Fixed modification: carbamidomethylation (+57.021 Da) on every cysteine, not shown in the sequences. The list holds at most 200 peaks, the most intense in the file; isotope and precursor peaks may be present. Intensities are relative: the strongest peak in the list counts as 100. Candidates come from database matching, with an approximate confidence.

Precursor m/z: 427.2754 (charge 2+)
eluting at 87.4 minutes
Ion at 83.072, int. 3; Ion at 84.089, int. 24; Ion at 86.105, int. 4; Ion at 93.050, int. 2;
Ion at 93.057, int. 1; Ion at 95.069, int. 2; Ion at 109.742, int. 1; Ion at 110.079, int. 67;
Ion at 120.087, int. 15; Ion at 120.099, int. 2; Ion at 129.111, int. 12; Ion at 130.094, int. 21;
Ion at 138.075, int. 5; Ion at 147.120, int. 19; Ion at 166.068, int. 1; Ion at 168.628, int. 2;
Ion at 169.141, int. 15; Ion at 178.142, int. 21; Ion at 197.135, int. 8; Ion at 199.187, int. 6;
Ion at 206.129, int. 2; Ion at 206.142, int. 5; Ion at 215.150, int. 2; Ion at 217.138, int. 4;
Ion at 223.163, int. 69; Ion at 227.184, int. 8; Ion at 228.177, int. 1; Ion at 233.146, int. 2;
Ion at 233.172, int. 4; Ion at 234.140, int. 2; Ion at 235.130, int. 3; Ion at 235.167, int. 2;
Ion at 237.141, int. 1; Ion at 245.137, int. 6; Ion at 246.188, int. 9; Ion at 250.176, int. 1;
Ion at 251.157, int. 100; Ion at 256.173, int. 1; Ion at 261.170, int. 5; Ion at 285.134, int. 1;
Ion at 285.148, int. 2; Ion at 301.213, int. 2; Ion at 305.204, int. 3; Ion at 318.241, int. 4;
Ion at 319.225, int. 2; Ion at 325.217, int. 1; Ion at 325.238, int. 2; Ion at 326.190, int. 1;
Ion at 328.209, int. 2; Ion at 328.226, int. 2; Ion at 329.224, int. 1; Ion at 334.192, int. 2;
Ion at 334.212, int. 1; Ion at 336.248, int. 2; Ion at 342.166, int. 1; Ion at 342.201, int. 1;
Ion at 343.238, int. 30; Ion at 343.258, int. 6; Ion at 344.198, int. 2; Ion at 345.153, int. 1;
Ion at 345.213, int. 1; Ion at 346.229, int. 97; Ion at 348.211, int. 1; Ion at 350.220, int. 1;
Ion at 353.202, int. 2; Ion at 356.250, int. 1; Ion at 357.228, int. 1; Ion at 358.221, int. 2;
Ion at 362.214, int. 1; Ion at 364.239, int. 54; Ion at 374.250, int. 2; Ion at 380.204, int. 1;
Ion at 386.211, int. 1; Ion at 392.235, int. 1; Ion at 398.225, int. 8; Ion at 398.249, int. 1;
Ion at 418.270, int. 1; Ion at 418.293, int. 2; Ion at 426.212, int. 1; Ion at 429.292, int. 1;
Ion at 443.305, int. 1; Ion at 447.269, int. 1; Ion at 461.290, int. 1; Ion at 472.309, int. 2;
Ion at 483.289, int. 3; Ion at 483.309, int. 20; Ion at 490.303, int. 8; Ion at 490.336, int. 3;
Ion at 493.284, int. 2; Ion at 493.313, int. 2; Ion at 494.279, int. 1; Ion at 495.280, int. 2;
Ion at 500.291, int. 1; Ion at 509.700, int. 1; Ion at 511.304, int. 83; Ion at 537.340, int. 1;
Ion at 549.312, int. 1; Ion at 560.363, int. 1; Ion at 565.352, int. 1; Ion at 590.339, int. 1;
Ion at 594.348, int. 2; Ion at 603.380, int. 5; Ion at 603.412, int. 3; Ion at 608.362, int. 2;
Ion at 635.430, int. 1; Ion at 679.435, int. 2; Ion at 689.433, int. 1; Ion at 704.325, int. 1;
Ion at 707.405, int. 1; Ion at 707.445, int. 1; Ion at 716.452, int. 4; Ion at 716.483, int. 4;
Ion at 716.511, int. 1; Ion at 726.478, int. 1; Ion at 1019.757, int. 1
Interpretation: HLIFPVK [strong, 95%]
PTMs: none | Formula: C43H68N10O8 | Calculated mass: 852.5222 Da | Observed mass: 852.536 Da
Identified fragments:
246.188  y2
343.238  y3
490.303  y4
603.380  y5
716.483  y6
251.157  b2
364.239  b3
511.304  b4
608.362  b5
707.445  b6
237.141  y4-NH3²⁺
233.146  b2-H2O
346.229  b3-H2O
493.284  b4-H2O
689.433  b6-H2O
345.213  b6-H2O²⁺
336.248  a3
483.309  a4
679.435  a6
418.270  p-H2O²⁺
344.198  internal FPV
374.250  internal LIF

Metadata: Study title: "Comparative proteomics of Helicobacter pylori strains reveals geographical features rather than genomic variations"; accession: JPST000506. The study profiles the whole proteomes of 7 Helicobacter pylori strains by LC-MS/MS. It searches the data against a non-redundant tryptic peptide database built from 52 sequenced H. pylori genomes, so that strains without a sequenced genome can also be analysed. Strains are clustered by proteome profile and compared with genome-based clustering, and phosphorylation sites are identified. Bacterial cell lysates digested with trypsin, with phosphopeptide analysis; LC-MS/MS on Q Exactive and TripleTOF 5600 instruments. Experimental condition: organism: Helicobacter pylori. The proteins had been digested by trypsin.